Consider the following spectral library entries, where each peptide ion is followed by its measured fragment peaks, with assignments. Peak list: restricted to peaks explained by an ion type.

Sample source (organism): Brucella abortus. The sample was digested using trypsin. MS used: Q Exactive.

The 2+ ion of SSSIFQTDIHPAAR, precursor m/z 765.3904
1) [120.081, 15%] (F immonium)
2) [175.120, 16%] (y1+)
3) [244.092, 71%] (b3-H2O+)
4) [262.105, 12%] (b3+)
5) [357.180, 18%] (b4-H2O+)
6) [414.249, 93%] (y4+)
7) [551.304, 47%] (y5+)
8) [664.391, 54%] (y6+)
9) [880.465, 84%] (y8+)
10) [1008.524, 68%] (y9+)
11) [1155.592, 100%] (y10+)
Estimated confidence: high

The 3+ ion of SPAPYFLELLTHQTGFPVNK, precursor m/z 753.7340
1) [129.102, 14%] (y1-H2O+)
2) [136.077, 11%] (Y immonium)
3) [147.114, 9%] (y1+)
4) [157.098, 71%] (a2+)
5) [185.092, 100%] (b2+)
6) [197.129, 8%] (PV internal)
7) [238.119, 14%] (b3-H2O+)
8) [256.129, 41%] (b3+)
9) [408.189, 24%] (PYF internal)
10) [457.277, 68%] (y4+)
11) [650.320, 9%] (PYFLE internal)
12) [661.373, 13%] (y6+)
13) [762.409, 13%] (y7+)
14) [872.465, 14%] (y15++)
15) [1002.524, 32%] (y17++)
16) [1003.030, 52%] (y17++ isotope)
17) [1027.526, 13%] (y9+)
18) [1128.582, 12%] (y10+)
19) [1241.639, 26%] (y11+)
Estimated confidence: high

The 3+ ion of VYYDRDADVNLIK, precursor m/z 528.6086
1) [130.087, 16%] (y1-NH3+)
2) [136.076, 100%] (Y immonium)
3) [147.113, 21%] (y1+)
4) [199.180, 8%] (LI-CO internal)
5) [214.121, 2%] (VN internal)
6) [227.175, 3%] (LI internal)
7) [235.144, 46%] (a2+)
8) [260.197, 11%] (y2+)
9) [263.140, 8%] (b2+)
10) [327.202, 2%] (VNL internal)
11) [458.203, 2%] (DRDA internal)
12) [487.327, 3%] (y4+)
13) [579.810, 6%] (y10++)
14) [586.394, 4%] (y5+)
15) [661.343, 32%] (y11++)
16) [742.876, 22%] (y12++)
17) [998.423, 9%] (b8+)
Estimated confidence: high

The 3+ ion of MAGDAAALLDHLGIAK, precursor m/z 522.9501
1) [175.093, 100%] (a2+)
2) [214.118, 10%] (AAA internal)
3) [218.150, 25%] (y2+)
4) [244.094, 68%] (AGD internal)
5) [284.199, 18%] (LGI internal)
6) [315.130, 29%] (AGDA internal)
7) [366.178, 9%] (LDH internal)
8) [388.255, 26%] (y4+)
9) [501.341, 10%] (y5+)
10) [638.396, 31%] (y6+)
11) [718.398, 7%] (y15++)
12) [753.424, 35%] (y7+)
13) [866.514, 57%] (y8+)
14) [979.591, 30%] (y9+)
15) [1050.630, 29%] (y10+)
Estimated confidence: high